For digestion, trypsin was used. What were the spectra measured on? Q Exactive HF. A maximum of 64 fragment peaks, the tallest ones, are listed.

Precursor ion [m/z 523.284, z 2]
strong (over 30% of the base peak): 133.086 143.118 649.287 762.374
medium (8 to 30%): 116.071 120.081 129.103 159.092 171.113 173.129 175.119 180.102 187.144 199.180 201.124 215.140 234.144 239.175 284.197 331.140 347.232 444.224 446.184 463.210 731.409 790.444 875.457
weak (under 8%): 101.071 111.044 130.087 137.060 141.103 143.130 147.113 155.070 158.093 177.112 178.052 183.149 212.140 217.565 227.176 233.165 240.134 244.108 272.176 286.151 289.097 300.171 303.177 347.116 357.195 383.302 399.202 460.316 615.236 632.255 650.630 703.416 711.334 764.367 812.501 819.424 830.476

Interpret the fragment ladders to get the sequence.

The neutral mass of the precursor (m/z 523.284, 2+) is 1044.553 Da.

The y ladder begins at 19.018 (water plus a proton) and is read from the C-terminus:
y1 175.119: +156.101 = R
y2 303.177: +128.058 = Q
y3 463.210: +160.033 = C(+57.02)
y4 649.287: +186.077 = W
y5 762.374: +113.087 = L/I
y6 875.457: +113.083 = L/I
The whole peptide (MH+) lies 170.10 above the last y ion, matching a gap that could be A + V, or G + L/I

b-ion series, N-terminus onward, starting at 1.007 (a proton):
b2 171.113: +170.106 = a gap that could be A + V, or G + L/I
b3 284.197: +113.084 = L/I

Result: {170.106}LLWC[Carbamidomethyl]QR, incomplete where a mass is shown. Read L as L or I.

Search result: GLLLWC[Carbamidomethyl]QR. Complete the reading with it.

170.106: GL, 170.106 by calculation
The peptide's calculated mass is 1044.554 Da.

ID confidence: confident
Fragment matches: y4 at 649.287 | y5 at 762.374 | a2 at 143.118 | y3 at 463.210 | int(LL-CO) at 199.180 | y1 at 175.119 | b2 at 171.113 | y6 at 875.457 | imm. W at 159.092 | b3 at 284.197 | y3-NH3 at 446.184 | int(LL) at 227.176 | y2 at 303.177 | int(LW) at 300.171 | y2-NH3 at 286.151 | int(LW-CO) at 272.176 | imm. Q at 101.071 | y1-NH3 at 158.093 | int(C[Carbamidomethyl]Q) at 289.097 | int(WC[Carbamidomethyl]) at 347.116